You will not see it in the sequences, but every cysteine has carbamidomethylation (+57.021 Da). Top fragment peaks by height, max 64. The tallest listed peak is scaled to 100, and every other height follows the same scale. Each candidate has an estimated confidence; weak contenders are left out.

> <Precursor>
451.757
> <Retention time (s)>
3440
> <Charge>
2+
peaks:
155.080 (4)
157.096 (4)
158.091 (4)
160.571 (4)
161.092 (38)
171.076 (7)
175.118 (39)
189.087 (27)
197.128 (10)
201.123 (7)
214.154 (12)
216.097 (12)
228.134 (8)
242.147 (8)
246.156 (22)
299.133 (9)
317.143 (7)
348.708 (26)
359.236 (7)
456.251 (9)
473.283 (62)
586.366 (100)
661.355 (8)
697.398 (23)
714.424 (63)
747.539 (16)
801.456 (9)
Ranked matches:
1. TSQLNLAR	99%
Mods: none
Formula: C37H67N13O13
Backbone bonds with an ion: 7 of 7
Precursor neutral mass: 901.499 Da
Fragment assignments:
m/z 158.091: y1-NH3
m/z 161.092: a2
m/z 171.076: b2-H2O
m/z 175.118: y1
m/z 189.087: b2
m/z 214.154: internal QL-CO
m/z 216.097: internal SQ
m/z 228.134: internal LN
m/z 242.147: internal QL
m/z 246.156: y2
m/z 299.133: b3-H2O
m/z 317.143: b3
m/z 359.236: y3
m/z 456.251: y4-NH3
m/z 473.283: y4
m/z 586.366: y5
m/z 697.398: y6-NH3
m/z 714.424: y6
m/z 801.456: y7

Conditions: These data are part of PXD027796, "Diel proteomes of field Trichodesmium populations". Sample conditions: organism: Trichodesmium; material: colonies of mixed morphology; setting: open ocean surface, subtropical Atlantic; extract: SDS protein extract, tryptic digest. Protein digestion was performed with trypsin. MS/MS acquired on Q Exactive HF.